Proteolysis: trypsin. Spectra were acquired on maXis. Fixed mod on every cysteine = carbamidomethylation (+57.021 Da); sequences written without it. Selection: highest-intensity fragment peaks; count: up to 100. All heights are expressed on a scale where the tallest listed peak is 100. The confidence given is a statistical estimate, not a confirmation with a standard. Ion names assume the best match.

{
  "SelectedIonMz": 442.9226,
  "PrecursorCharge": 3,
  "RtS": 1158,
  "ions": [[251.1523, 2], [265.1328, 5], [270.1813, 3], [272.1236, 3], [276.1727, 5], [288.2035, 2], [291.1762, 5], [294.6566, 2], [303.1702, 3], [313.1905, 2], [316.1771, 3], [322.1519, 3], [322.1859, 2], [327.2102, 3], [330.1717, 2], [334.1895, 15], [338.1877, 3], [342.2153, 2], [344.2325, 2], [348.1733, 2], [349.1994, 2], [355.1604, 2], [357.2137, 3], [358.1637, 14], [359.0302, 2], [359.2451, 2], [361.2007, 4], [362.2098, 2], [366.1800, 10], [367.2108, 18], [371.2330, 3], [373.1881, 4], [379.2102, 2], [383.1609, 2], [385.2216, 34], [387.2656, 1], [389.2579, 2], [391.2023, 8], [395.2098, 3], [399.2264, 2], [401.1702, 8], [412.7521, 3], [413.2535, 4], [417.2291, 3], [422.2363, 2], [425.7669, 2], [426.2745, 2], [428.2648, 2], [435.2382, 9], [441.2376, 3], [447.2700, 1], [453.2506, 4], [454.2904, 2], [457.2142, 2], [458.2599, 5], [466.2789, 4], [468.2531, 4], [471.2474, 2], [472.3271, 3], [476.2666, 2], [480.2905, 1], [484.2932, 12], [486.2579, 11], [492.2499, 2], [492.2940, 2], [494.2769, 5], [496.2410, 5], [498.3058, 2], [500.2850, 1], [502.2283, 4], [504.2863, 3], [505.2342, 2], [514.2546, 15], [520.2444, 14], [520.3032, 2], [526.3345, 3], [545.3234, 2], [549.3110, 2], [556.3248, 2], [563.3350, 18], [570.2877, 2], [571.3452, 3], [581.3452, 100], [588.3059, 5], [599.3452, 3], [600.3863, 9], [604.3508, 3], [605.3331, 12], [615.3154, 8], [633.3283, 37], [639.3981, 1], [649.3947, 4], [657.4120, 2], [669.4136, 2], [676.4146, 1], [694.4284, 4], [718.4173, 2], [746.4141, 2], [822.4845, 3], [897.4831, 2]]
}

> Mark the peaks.
385.22 y3
484.29 y4
581.35 y5
291.18 y5^2
694.43 y6
276.17 b2
391.20 b3
520.24 b4
633.33 b5
746.41 b6
422.24 b7^2
367.21 y3-H2O
466.28 y4-H2O
563.34 y5-H2O
676.41 y6-H2O
373.19 b3-H2O
502.23 b4-H2O
615.32 b5-H2O
492.25 a4
605.33 a5
718.42 a6
334.19 internal-PVH
338.19 internal-VHT
358.16 internal-DEI
435.24 internal-PVHT
471.25 internal-DEII
486.26 internal-KDEI

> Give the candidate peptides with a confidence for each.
{"FKDEIIPVHTK": 0.99}

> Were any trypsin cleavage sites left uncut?
Number missed: 1, directly after K2.

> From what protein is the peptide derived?
acetyl-CoA C-acyltransferase (F2CXK6), residues 231 to 241 (other genes whose proteins hold it: 1).